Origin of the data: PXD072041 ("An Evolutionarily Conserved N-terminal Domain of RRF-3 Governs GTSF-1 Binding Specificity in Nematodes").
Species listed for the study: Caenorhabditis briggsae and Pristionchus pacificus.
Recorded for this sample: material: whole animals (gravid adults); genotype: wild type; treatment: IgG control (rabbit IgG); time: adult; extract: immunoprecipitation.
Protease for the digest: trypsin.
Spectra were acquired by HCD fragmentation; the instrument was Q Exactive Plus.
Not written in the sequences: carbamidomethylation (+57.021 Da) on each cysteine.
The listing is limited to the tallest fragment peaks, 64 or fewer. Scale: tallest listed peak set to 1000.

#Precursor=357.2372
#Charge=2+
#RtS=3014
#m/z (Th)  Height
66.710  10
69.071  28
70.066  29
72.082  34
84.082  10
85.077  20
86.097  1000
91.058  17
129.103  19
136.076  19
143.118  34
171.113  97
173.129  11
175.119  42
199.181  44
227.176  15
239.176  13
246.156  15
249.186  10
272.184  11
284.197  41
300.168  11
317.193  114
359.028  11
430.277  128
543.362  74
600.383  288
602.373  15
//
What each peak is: 175.12 y1 +R, 246.16 y2 +A, 317.19 y3 +A, 430.28 y4 +I, 543.36 y5 +L, 272.18 y5^2+, 600.38 y6 +G, 171.11 b2 +IG, 284.20 b3 +L, 300.17 y3-17, 143.12 a2, 199.18 LI-28 internal, 227.18 LI internal, 86.10 immonium L/I
Candidates, best first:
1. IGLIAAR (very high, 99%)
PTMs: none
Molecular formula: C32H60N10O8
Calculated mass: 712.4596 Da
Intensity explained: 89%
Cleavages seen: 6 of 6
Neutral mass: 712.460 Da
Residues the ladder does not order: none